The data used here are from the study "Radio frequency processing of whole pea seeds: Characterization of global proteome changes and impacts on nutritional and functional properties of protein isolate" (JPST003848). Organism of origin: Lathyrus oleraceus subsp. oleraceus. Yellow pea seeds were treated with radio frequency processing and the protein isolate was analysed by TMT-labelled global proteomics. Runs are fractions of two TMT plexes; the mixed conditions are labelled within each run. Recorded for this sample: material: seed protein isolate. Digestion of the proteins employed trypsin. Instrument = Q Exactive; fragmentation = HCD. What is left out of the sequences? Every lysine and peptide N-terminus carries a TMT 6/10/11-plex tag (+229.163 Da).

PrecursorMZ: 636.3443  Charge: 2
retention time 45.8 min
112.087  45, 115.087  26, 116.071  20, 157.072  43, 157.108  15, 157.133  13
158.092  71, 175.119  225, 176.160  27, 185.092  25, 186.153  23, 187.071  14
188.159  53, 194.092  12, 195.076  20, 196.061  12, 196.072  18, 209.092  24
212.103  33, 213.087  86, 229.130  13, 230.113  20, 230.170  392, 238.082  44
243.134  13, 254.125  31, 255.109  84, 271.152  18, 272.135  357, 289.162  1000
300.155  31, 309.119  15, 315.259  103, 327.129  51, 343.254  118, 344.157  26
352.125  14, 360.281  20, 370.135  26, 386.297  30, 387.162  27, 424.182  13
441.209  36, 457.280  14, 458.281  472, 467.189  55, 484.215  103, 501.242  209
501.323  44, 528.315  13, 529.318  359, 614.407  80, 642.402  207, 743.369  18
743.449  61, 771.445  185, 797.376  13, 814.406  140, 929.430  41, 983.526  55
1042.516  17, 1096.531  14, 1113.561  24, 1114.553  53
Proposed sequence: LDALEPDNR, confident, 99%
Calculated monoisotopic mass: 1270.6720 Da; Mass error: +1.6 ppm; Cleavages seen: 7 of 8; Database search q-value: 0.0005; Neutral mass: 1270.674 Da
Fragment matches: 112.087: imm R-NH3; 157.108: y_1-H2O; 158.092: y_1-NH3; 175.119: y_1; 185.092: int. PD-CO; 187.071: int. DA; 213.087: int. PD; 230.170: cleaved tag; 243.134: int. LE; 271.152: y_2-H2O; 272.135: y_2-NH3; 289.162: y_2; 300.155: int. DAL; 315.259: a_1; 327.129: int. PDN; 343.254: b_1; 387.162: y_3-NH3; 458.281: b_2; 484.215: y_4-NH3; 501.242: y_4; 501.323: a_3; 529.318: b_3; 614.407: a_4; 642.402: b_4; 743.369: y_6; 743.449: a_5; 771.445: b_5; 797.376: y_7-NH3; 814.406: y_7; 929.430: y_8; 983.526: b_7